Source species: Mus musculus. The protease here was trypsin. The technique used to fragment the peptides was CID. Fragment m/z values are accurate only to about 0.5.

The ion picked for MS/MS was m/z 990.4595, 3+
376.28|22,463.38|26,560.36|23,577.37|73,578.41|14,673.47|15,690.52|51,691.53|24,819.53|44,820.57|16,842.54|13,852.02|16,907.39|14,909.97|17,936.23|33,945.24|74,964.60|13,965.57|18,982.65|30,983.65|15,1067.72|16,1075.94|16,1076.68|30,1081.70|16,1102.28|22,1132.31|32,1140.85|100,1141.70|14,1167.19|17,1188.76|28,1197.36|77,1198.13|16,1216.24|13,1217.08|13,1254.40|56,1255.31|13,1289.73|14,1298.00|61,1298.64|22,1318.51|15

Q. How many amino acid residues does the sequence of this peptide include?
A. Residues: 24.

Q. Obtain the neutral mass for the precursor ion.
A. Take the m/z, subtract 1.00728, multiply what remains by 3, and you get 2968.357 Da.

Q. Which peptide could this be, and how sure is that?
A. NGYGFVEFEDSRDADDAVYELNSK[TMT6plex]
Match probability: 0.99
Close rivals: none

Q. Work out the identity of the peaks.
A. 376.28 y1 | 463.38 y2 | 560.36 y3-NH3 | 577.37 y3 | 578.41 y3 13C | 673.47 y4-NH3 | 690.52 y4 | 691.53 y4 13C | 819.53 y5 | 820.57 y5 13C | 852.02 b15++ | 945.24 b17++ | 965.57 y6-NH3 | 982.65 y6 | 983.65 y6 13C | 1075.94 b19++ | 1081.70 y7 | 1102.28 y17++ | 1140.85 b20++ | 1197.36 b21++ | 1216.24 y19++ | 1254.40 b22++ | 1289.73 y20++ | 1298.00 b23++ | 1318.51 y21++